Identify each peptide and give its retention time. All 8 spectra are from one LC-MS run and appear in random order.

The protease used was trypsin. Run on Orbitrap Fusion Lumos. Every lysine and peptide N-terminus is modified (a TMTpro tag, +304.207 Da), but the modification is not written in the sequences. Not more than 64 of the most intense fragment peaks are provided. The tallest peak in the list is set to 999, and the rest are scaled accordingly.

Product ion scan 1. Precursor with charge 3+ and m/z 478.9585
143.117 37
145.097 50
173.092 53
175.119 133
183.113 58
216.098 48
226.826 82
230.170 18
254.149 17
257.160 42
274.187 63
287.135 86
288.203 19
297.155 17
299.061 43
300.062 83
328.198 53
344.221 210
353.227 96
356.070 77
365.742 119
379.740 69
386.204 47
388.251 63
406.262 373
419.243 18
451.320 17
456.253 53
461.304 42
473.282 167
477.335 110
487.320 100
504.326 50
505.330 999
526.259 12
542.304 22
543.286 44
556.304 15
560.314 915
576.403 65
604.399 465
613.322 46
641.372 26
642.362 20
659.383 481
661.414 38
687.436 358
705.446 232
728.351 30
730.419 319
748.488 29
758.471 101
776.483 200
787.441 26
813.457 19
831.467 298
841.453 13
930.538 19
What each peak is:
175.119  y1 +R
274.187  y2 +V
473.282  y4 +QA
560.314  y5 +S
659.383  y6 +V
730.419  y7 +A
831.467  y8 +T
930.538  y9 +V
406.262  b1 +T
505.330  b2 +V
604.399  b3 +V
705.446  b4 +T
776.483  b5 +A
257.160  y2-17
328.198  y3-17
456.253  y4-17
542.304  y5-18
543.286  y5-17
641.372  y6-18
642.362  y6-17
813.457  y8-18
487.320  b2-18
687.436  b4-18
758.471  b5-18
477.335  a2
576.403  a3
748.488  a5
145.097  internal TA-28
173.092  internal TA
216.098  internal SQ
287.135  internal SQA
386.204  internal AVSQ
Proposed sequence: TVVTAVSQAVR
Confidence: 99%
RT (min): 62.2

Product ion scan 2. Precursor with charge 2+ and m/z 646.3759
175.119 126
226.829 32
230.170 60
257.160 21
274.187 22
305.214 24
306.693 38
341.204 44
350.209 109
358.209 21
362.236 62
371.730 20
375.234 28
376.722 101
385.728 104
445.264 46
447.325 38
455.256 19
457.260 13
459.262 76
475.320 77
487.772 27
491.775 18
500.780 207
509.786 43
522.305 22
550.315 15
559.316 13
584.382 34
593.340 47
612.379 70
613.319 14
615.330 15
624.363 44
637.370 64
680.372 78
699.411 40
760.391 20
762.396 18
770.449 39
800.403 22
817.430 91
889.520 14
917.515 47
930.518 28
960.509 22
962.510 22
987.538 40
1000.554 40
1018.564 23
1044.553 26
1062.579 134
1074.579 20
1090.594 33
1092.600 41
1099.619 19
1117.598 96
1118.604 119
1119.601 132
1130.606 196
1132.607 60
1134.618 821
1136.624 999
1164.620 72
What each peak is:
175.119  y1 +R
274.187  y2 +V
375.234  y3 +T
522.305  y4 +F
593.340  y5 +A
680.372  y6 +S
817.430  y7 +H
930.518  y8 +L
362.236  b1 +G
475.320  b2 +L
612.379  b3 +H
699.411  b4 +S
350.209  b4^2
770.449  b5 +A
385.728  b5^2
917.515  b6 +F
459.262  b6^2
1018.564  b7 +T
509.786  b7^2
559.316  b8^2 +V
257.160  y2-17
358.209  y3-17
800.403  y7-17
341.204  b4-18^2
376.722  b5-18^2
1000.554  b7-18
500.780  b7-18^2
1099.619  b8-18
550.315  b8-18^2
447.325  a2
584.382  a3
889.520  a6
637.370  parent-18^2
305.214  tag ion
Proposed sequence: GLHSAFTVR
Confidence: 99%
RT (min): 48.3

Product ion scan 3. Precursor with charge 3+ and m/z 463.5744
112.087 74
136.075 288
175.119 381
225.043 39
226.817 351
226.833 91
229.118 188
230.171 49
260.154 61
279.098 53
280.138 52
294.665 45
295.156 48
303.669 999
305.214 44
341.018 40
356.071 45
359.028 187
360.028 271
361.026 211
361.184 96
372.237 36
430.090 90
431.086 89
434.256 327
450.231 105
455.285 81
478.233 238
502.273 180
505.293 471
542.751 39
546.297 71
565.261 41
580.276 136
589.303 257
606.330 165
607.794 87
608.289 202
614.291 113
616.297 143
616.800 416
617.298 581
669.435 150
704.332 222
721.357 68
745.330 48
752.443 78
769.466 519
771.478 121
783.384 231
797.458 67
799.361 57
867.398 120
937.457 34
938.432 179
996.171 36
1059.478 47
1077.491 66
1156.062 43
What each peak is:
175.119  y1 +R
260.154  y4^2 +STR
606.330  y5 +S
303.669  y5^2
721.357  y6 +D
361.184  y6^2
478.233  y8^2 +AY
434.256  b1 +E
505.293  b2 +A
783.384  b4 +YD
502.273  y4-17
589.303  y5-17
294.665  y5-18^2
295.156  y5-17^2
704.332  y6-17
867.398  y7-17
938.432  y8-17
279.098  internal YD
112.087  imm(R-17)
136.075  imm(Y)
305.214  tag ion
Proposed sequence: EAYDSSTRR
Confidence: 99%
RT (min): 24.4

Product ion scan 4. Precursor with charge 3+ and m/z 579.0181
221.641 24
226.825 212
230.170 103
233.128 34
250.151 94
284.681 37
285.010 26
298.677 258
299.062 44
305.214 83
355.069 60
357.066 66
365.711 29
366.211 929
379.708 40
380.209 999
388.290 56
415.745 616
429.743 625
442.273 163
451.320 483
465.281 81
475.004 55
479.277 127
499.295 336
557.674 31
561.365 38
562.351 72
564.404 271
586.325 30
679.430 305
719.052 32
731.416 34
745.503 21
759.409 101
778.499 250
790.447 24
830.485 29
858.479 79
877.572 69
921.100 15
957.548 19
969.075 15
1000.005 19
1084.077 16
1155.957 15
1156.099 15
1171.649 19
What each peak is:
451.320  y1 +K
564.404  y2 +I
679.430  y3 +D
778.499  y4 +V
877.572  y5 +V
442.273  b1 +H
221.641  b1^2
499.295  b2 +G
250.151  b2^2
298.677  b3^2 +P
759.409  b4 +Y
380.209  b4^2
858.479  b5 +V
429.743  b5^2
957.548  b6 +V
479.277  b6^2
1171.649  b8 +VD
586.325  b8^2
731.416  a4
830.485  a5
305.214  tag ion
Proposed sequence: HGPYVVVDIK
Confidence: 99%
RT (min): 64.1

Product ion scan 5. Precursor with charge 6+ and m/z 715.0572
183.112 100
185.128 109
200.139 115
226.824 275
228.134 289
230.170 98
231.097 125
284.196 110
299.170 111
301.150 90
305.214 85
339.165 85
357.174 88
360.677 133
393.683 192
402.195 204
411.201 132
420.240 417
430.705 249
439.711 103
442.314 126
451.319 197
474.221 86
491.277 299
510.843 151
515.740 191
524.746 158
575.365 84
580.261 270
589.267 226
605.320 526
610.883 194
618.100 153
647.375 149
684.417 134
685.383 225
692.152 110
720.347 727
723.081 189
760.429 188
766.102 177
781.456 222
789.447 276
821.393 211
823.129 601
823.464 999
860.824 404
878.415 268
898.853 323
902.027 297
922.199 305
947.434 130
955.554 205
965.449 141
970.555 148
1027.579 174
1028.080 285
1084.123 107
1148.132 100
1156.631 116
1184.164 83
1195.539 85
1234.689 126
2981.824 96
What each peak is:
451.319  y1 +K
442.314  y2^2 +K
510.843  y3^2 +H
575.365  y4^2 +E
610.883  y5^2 +A
684.417  y6^2 +F
781.456  y8^2 +GH
902.027  y10^2 +LQ
970.555  y11^2 +H
647.375  y11^3
1027.579  y12^2 +N
685.383  y12^3
1084.123  y13^2 +I
723.081  y13^3
789.447  y15^3 +AQ
823.129  y16^3 +T
860.824  y17^3 +L
922.199  y19^3 +AL
420.240  b1 +D
491.277  b2 +A
605.320  b3 +N
720.347  b4 +D
821.393  b5 +T
878.415  b6 +G
965.449  b7 +S
1195.539  b9 +TE
947.434  b7-18
185.128  internal AL
200.139  internal VQ-28
228.134  internal VQ
231.097  internal TE
284.196  internal VAL
299.170  internal QVA
301.150  internal TAQ
339.165  internal EVQ-18
357.174  internal EVQ
305.214  tag ion
823.464  y16^3 isotope
1028.080  y12^2 isotope
Proposed sequence: DANDTGSTEVQVALLTAQINHLQGHFAEHKK
Confidence: 99%
RT (min): 80.9

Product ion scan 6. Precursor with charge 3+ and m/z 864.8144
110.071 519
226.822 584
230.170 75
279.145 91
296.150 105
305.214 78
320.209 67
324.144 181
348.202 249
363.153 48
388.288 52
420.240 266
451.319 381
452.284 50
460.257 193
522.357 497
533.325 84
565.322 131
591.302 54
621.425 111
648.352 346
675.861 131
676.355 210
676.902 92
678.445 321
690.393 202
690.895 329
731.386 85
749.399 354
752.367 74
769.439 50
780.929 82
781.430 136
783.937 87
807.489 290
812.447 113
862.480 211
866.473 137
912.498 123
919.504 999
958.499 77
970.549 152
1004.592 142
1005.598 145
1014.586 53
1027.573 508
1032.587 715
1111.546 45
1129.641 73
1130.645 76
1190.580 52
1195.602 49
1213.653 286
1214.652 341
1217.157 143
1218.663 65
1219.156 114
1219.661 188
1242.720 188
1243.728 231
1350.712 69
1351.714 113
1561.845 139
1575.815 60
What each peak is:
451.319  y1 +K
522.357  y2 +A
621.425  y3 +V
678.445  y4 +G
807.489  y5 +E
970.549  y6 +Y
1027.573  y7 +G
1213.653  y8 +W
1350.712  y9 +H
675.861  y9^2
780.929  y11^2 +PI
420.240  b1 +D
533.325  b2 +I
648.352  b3 +D
749.399  b4 +T
862.480  b5 +I
919.504  b6 +G
1032.587  b7 +I
1129.641  b8 +P
1242.720  b9 +I
690.393  b10^2 +H
731.386  b4-18
1014.586  b7-18
1004.592  a7
296.150  internal HW-28
324.144  internal HW
348.202  internal PIH
591.302  internal PIHWG
110.071  imm(H)
305.214  tag ion
690.895  b10^2 isotope
781.430  y11^2 isotope
1005.598  a7 isotope
1130.645  b8 isotope
1214.652  y8 isotope
1243.728  b9 isotope
1351.714  y9 isotope
Proposed sequence: DIDTIGIPIHWGYEGVAK
Confidence: 99%
RT (min): 85.0

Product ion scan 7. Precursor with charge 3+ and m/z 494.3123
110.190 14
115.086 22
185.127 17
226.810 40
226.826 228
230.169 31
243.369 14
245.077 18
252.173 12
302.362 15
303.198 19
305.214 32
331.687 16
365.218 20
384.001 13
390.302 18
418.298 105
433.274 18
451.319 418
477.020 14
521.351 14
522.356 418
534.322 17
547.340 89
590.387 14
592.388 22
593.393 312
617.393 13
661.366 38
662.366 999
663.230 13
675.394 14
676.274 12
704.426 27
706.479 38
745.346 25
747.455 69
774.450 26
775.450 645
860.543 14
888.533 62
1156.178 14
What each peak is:
451.319  y1 +K
522.356  y2 +A
593.393  y3 +A
706.479  y4 +L
418.298  b1 +L
547.340  b2 +E
662.366  b3 +D
775.450  b4 +L
888.533  b5 +L
390.302  a1
747.455  a4
860.543  a5
185.127  internal LA
245.077  internal ED
305.214  tag ion
Proposed sequence: LEDLLAAK
Confidence: 99%
RT (min): 83.1

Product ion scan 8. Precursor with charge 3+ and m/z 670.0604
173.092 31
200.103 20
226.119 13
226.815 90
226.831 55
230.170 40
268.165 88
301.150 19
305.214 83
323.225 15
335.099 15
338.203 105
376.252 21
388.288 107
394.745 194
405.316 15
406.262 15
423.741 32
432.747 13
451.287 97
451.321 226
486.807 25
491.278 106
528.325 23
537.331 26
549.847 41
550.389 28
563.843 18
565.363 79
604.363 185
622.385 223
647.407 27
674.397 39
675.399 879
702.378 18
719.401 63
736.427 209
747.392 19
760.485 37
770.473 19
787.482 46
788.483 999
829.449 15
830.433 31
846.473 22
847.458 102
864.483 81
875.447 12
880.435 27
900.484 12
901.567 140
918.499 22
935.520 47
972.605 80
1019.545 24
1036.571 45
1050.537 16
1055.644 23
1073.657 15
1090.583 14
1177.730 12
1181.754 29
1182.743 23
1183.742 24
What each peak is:
451.321  y1 +K
565.363  y2 +N
622.385  y3 +G
736.427  y4 +N
864.483  y5 +Q
432.747  y5^2
935.520  y6 +A
1036.571  y7 +T
376.252  b1 +A
491.278  b2 +D
604.363  b3 +I
675.399  b4 +A
788.483  b5 +I
901.567  b6 +I
972.605  b7 +A
1073.657  b8 +T
719.401  y4-17
847.458  y5-17
918.499  y6-17
1019.545  y7-17
1090.583  y8-17
770.473  b5-18
1055.644  b8-18
647.407  a4
760.485  a5
173.092  internal AT
200.103  internal AQ
301.150  internal TAQ
305.214  tag ion
Proposed sequence: ADIAIIATAQNGNK
Confidence: 99%
RT (min): 68.8